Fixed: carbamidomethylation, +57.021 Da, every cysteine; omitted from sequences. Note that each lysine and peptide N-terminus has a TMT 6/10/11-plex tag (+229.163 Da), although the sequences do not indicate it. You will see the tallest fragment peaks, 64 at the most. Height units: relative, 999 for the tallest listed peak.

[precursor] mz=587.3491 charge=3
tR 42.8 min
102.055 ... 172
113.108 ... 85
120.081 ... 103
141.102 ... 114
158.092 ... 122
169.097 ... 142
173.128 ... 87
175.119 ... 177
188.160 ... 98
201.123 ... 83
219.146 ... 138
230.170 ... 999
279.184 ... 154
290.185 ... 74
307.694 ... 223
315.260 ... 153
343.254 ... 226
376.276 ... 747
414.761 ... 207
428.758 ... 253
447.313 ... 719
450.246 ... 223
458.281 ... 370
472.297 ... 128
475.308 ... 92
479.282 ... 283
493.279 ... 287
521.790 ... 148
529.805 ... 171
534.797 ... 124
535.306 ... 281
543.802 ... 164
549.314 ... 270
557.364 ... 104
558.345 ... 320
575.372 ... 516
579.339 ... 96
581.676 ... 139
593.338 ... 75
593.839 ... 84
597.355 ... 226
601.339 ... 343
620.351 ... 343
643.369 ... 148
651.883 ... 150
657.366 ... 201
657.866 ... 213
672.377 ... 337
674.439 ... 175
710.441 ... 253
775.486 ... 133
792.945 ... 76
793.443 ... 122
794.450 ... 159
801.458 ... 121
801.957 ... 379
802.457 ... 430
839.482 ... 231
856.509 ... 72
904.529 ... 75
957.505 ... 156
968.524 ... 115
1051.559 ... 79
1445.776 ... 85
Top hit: LDRLEETVQAK
How sure: 0.99
Formula: C71[13C]8H136N18[15N]2O24; Theoretical neutral mass: 1759.0245 Da; Share of listed intensity explained: 58%; Backbone bonds with an ion: 9 of 10; From protein: Coronin-1A (Coro1a, O89053); Taxon: Mus musculus; Precursor neutral mass: 1759.025 Da
Annotated peaks:
102.055: immonium E
173.128: int TV-28
201.123: int TV
230.170: whole tag
307.694: b3^2
315.260: a1
343.254: b1
376.276: y1
428.758: b5^2
447.313: y2
458.281: b2
493.279: b6^2
534.797: b7-18^2
543.802: b7^2
557.364: y3-18
558.345: y3-17
575.372: y3
581.676: parent-17^3
593.338: b8^2
593.839: b8^2 13C
597.355: b3-17
643.369: y9-17^2
651.883: y9^2
657.366: b9^2
657.866: b9^2 13C
674.439: y4
710.441: b4-17
775.486: y5
839.482: b5-17
856.509: b5
904.529: y6
968.524: b6-17

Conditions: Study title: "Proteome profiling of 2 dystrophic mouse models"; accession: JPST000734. Species sampled: Mus musculus. Sample conditions: strain: C57BL/6 background; material: tibialis anterior muscle; health: mixed: healthy and Duchenne muscular dystrophy models; multiplexed genotypes: wild type, mdx, mdx52 (3 mice each); fraction: IEF fraction 55. The protease used was trypsin. Spectra were acquired by HCD fragmentation; the instrument was Q Exactive.